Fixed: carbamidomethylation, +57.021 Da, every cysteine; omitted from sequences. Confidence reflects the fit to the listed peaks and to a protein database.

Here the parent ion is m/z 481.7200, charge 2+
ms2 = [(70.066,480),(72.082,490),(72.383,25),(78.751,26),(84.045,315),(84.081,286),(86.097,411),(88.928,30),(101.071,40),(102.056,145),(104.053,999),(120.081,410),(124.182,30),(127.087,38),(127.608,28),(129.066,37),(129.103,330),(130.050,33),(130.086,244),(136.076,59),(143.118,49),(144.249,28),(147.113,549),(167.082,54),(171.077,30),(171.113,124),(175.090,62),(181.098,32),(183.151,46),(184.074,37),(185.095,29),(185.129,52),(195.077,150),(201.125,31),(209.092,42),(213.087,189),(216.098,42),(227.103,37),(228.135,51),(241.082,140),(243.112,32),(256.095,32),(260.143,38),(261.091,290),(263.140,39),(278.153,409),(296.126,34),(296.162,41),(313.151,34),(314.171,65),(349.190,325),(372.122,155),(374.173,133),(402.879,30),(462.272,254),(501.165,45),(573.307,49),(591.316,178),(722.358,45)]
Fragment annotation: 147.113 is y1 +K, 278.153 is y2 +M, 349.190 is y3 +A, 462.272 is y4 +L, 591.316 is y5 +E, 296.162 is y5++, 722.358 is y6 +M, 241.082 is b2 +[-17.0265]-QE, 372.122 is b3 +M, 501.165 is b4 +E, 129.103 is y1-H2O, 130.086 is y1-NH3, 260.143 is y2-H2O, 573.307 is y5-H2O, 84.045 is a1, 213.087 is a2, 185.129 is int LA, 261.091 is int EM, 314.171 is int ELA, 374.173 is int MEL, 84.081 is immonium K-NH3, 86.097 is immonium L/I, 101.071 is immonium Q, 102.056 is immonium E, 104.053 is immonium M
Interpretation: [-17.0265]-QEMELAMK
How sure: 99%
Alternatives: none in contention
Chemical formula: C40H67N9O14S2 | Intensity explained: 68% | Cleavages seen: 6 of 7 | Order taken from the database: Q1-E2

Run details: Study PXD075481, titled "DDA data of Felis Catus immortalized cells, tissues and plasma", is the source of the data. Sample species: Felis catus. Proteolysis was carried out with trypsin. Fragmentation was carried out by HCD, with Q Exactive HF as the instrument.